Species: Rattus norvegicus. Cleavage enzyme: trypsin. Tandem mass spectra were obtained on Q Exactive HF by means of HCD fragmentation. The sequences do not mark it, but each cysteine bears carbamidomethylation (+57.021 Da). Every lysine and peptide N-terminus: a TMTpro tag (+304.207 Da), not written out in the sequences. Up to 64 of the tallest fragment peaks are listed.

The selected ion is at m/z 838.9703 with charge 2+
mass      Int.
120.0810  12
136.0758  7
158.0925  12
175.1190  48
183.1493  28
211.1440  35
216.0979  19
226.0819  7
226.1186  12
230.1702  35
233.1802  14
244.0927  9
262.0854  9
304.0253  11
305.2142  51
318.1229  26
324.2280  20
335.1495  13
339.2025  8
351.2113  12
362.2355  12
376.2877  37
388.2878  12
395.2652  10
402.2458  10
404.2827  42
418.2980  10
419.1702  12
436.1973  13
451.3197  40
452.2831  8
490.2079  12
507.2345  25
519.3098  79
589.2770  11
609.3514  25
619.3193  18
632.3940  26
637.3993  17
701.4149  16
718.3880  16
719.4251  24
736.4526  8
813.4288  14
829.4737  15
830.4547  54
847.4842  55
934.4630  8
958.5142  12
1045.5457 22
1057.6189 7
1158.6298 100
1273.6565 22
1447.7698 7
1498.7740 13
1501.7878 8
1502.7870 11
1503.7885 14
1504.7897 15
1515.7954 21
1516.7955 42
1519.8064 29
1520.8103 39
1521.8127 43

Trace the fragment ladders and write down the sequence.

The 2+ precursor ion, m/z 838.9703, has neutral mass 1675.926 Da.

The y series goes from the C-terminus, and its starting value is water plus a proton (19.018):
y1 175.1190: +156.1012 = R
y2 335.1495: +160.0305 = C(+57.02)
y3 436.1973: +101.0478 = T
y4 507.2345: +71.0372 = A
y ion 830.4547: +323.2202 = residues left unassigned
y ion 958.5142: +128.0595 = Q
y ion 1045.5457: +87.0315 = S
y ion 1158.6298: +113.0841 = L/I
y ion 1273.6565: +115.0267 = D
Step from the last y ion to MH+: 403.28 = V with the terminal +304.21

Beginning at a proton (1.007), read the b ions from the N-terminus:
b1 404.2827: +403.2754 = V with the terminal +304.21
b2 519.3098: +115.0271 = D
b3 632.3940: +113.0842 = L/I
b4 719.4251: +87.0311 = S
b5 847.4842: +128.0591 = Q
b7 1057.6189: +210.1347 = maybe L/I + P; order not shown

Between the cleavages of b 1057.6189 and y 507.2345, by the precursor mass: 113.09 = L/I

Combined: VDLSQ<210.1347>LATCR. These steps give only the mass of each gap. Read L as L or I.

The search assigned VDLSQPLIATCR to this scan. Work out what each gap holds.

210.1347: PL, 210.137 by calculation
Its calculated mass is 1675.925 Da, and the precursor gives 1675.926.

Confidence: 99%
Explained peaks:
mz,ion
1158.6298,y10
519.3098,b2
847.4842,b5
830.4547,y7
305.2142,cleaved tag
175.1190,y1
404.2827,b1
376.2877,a1
211.1440,internal PL
183.1493,internal PL-CO
632.3940,b3
318.1229,y2-NH3
507.2345,y4
719.4251,b4
1045.5457,y9
1273.6565,y11
324.2280,internal PLI
216.0979,internal SQ
701.4149,b4-H2O
829.4737,b5-H2O
813.4288,y7-NH3
436.1973,y3
335.1495,y2
158.0925,y1-NH3
419.1702,y3-NH3
490.2079,y4-NH3
958.5142,y8
226.1186,internal QP
395.2652,internal PLIA
262.0854,internal TC
339.2025,internal QPL
452.2831,internal QPLI
1057.6189,b7